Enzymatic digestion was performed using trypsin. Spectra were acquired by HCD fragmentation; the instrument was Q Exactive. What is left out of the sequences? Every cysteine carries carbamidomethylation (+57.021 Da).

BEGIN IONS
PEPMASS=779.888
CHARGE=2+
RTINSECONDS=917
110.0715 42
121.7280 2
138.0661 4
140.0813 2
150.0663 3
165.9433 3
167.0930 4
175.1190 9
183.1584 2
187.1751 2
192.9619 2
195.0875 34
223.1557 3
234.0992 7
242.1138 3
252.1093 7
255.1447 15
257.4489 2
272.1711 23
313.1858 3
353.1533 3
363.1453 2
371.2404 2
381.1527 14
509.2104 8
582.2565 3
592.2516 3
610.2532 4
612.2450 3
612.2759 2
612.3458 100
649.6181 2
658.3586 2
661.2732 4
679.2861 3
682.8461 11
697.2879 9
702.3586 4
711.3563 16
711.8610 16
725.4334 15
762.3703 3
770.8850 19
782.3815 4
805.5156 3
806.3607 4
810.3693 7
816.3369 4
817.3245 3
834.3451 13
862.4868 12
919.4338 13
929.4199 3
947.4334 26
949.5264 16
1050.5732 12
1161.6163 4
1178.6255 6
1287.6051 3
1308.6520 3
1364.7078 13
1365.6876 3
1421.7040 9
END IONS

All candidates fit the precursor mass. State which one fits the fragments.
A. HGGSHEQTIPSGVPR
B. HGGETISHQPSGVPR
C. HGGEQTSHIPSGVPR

Selected: C, HGGEQTSHIPSGVPR.

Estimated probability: 99%
Peak assignments: 612.3458 (y6) | 110.0715 (H immonium) | 195.0875 (b2) | 947.4334 (b9) | 272.1711 (y2) | 770.8850 (prec-H2O++) | 711.8610 (y14++ iso1) | 711.3563 (y14++) | 949.5264 (y9) | 255.1447 (y2-NH3) | 725.4334 (y7) | 381.1527 (b4) | 834.3451 (b8) | 919.4338 (a9) | 1364.7078 (y13) | 1050.5732 (y10) | 862.4868 (y8) | 682.8461 (y13++) | 175.1190 (y1) | 697.2879 (b7) | 1421.7040 (y14) | 509.2104 (b5) | 234.0992 (b3-H2O) | 252.1093 (b3) | 1178.6255 (y11) | 702.3586 (y14-H2O++) | 167.0930 (a2) | 610.2532 (b6) | 1161.6163 (y11-NH3) | 816.3369 (b8-H2O) | 1287.6051 (b13) | 242.1138 (int PSG) | 929.4199 (b9-H2O) | 679.2861 (b7-H2O) | 592.2516 (b6-H2O) | 817.3245 (b8-NH3) | 363.1453 (b4-H2O) | 371.2404 (y3)